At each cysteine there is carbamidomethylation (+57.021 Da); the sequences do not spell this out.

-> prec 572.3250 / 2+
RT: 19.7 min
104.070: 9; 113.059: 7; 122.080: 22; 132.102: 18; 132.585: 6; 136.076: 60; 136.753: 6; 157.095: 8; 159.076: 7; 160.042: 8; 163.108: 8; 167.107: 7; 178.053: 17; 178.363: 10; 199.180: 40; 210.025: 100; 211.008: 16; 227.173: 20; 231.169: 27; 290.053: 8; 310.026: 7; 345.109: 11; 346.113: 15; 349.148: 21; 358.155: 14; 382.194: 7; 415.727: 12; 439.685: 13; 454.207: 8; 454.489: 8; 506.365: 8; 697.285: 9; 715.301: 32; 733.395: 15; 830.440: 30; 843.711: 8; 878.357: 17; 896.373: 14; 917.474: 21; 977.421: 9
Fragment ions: 733.395 [y6] | 830.440 [y7] | 415.727 [y7²⁺] | 917.474 [y8] | 227.173 [b2] | 199.180 [a2]
Assignment: LLSPPIM(+31.99)VNK [very low]
Observed mass: 1142.635 Da

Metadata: The sample was sourced from Homo sapiens. Sample details: material: sperm; extract: acid-extracted protamines, gel bands of protamine 1 and 2. Proteins were proteolysed with trypsin. Instrument of acquisition: Orbitrap Fusion Lumos.